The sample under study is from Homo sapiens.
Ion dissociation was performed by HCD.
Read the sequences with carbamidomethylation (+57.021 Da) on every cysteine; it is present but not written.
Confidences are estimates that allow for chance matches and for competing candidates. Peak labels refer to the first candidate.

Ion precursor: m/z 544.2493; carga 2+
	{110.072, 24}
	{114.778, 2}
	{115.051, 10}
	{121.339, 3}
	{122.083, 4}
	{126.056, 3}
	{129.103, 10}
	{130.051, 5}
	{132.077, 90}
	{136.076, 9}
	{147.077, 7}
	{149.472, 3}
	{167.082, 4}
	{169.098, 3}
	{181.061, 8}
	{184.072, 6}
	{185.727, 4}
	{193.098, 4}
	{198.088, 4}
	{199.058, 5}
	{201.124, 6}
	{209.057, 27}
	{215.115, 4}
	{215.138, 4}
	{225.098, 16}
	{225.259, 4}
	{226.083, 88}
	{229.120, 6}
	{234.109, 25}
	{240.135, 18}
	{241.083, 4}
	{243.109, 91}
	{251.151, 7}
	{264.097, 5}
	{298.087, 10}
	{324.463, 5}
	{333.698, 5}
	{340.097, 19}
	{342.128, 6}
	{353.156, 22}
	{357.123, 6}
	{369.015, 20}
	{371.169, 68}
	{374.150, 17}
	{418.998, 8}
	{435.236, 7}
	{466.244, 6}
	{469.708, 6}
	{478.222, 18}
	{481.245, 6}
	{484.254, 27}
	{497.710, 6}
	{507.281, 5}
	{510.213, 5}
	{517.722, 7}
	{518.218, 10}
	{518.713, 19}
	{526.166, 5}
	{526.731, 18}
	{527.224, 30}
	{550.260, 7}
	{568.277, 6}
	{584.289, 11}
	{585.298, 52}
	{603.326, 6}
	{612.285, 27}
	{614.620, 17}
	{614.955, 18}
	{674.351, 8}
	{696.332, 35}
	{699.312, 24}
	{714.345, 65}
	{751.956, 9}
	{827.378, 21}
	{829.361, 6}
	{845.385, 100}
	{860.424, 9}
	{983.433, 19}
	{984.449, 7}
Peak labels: 110.072: imm. H, 130.051: y1-NH3+, 147.077: y1+, 215.115: a2+, 215.138: int(TL), 225.098: b2-H2O+, 226.083: b2-NH3+, 234.109: y2+, 243.109: b2+, 251.151: int(LH), 353.156: y3-H2O+, 357.123: b3-NH3+, 371.169: y3+, 374.150: b3+, 466.244: y4-H2O+, 478.222: y8-H2O++, 481.245: int(ETLH), 484.254: y4+, 568.277: y5-NH3+, 585.298: y5+, 696.332: y6-H2O+, 699.312: b6-H2O+, 714.345: y6+, 827.378: y7-H2O+, 845.385: y7+
Rank 1: NQMETLHSQ (confidence 0.99)
Modifications: none; Mass error: +7.0 ppm; Intensity explained: 56%; Cleavages seen: 7 of 8; Source protein: Probable methyltransferase-like protein 25 (METTL25, Q8N6Q8); Residues: 291-299; Species: Homo sapiens; Neutral mass: 1086.484 Da; Order not fixed by the main ion series: N1-Q2